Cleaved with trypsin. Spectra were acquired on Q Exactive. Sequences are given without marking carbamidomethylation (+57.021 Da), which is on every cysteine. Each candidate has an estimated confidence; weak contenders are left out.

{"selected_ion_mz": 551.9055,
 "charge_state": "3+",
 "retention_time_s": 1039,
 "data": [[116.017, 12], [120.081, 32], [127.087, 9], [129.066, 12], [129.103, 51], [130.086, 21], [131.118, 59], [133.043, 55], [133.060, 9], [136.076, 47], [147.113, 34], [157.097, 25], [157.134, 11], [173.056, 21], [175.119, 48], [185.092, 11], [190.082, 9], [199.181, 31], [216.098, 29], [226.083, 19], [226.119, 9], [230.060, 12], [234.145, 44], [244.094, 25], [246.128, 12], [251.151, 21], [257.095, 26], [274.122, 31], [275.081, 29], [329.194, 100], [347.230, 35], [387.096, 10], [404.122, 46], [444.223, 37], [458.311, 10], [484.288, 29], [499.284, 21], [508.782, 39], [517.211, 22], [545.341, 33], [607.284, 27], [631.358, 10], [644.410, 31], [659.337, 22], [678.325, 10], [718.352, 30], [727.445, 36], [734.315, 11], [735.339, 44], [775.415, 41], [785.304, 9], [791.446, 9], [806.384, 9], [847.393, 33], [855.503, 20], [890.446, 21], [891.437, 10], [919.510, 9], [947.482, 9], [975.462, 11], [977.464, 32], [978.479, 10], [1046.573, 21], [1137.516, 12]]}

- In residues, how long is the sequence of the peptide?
  A total of 14 residues.

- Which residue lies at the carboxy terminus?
  K, that is, lysine.

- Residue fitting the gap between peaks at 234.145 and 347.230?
  gap=113.085; residue=leucine or isoleucine (L/I); residue mass=113.084

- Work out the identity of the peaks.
  120.08: immonium F; 129.10: y1-H2O; 130.09: y1-NH3; 133.04: immonium C(cam); 147.11: y1; 234.15: y2; 246.13: a2; 274.12: b2; 347.23: y3; 404.12: internal CNE; 484.29: y4; 517.21: b4; 631.36: y5; 775.42: y7; 890.45: y8; 977.46: y9

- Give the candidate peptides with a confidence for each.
  LCNECSDGSFHLSK (prob. 0.99)

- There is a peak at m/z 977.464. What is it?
  m/z 977.464 is assigned as y9, that is, the last 9 residues (SDGSFHLSK), charge 1+.